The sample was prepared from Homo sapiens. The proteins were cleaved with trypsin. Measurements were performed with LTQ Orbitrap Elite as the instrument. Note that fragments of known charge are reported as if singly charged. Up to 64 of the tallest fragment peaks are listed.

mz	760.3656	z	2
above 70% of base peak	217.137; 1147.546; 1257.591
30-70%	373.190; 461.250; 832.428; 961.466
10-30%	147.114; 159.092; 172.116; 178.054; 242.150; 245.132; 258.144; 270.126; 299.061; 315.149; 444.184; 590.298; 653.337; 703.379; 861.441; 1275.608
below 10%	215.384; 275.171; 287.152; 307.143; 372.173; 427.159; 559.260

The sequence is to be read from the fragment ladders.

Neutral precursor mass: 1518.717 Da, from m/z 760.3656 at charge 2+.

y series, C-terminal end first, starting from the mass of water plus a proton (19.018):
y1 147.114: +128.096 = K
y2 275.171: +128.057 = Q
y3 461.250: +186.079 = W
y4 590.298: +129.048 = E
y5 703.379: +113.081 = L/I
y6 832.428: +129.049 = E
y7 961.466: +129.038 = E
y8 1147.546: +186.080 = W
y9 1275.608: +128.062 = Q
Interval from the last y ion to the full peptide (MH+): 244.12 = a gap that fits F + P, or L/I + M (order open)

b-ion series, N-terminus onward, starting at 1.007 (a proton):
b2 245.132: +244.125 = a gap that fits F + P, or L/I + M (order open)
b3 373.190: +128.058 = Q
b4 559.260: +186.070 = W

Partial sequence: (244.125 Da)QWEELEWQK. Read L as L or I.

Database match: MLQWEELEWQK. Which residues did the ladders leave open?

244.125 = ML (calculated 244.125)
Calculated mass 1518.718 Da; observed 1518.717 Da.

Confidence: near certain, 99%
Fragment ions: y1 at 147.114, y2 at 275.171, y3 at 461.250, y4 at 590.298, y5 at 703.379, y6 at 832.428, y7 at 961.466, y8 at 1147.546, y9 at 1275.608, b2 at 245.132, b3 at 373.190, b4 at 559.260, y2-NH3 at 258.144, y9-H2O at 1257.591, a2 at 217.137, internal-LQ at 242.150, imm W at 159.092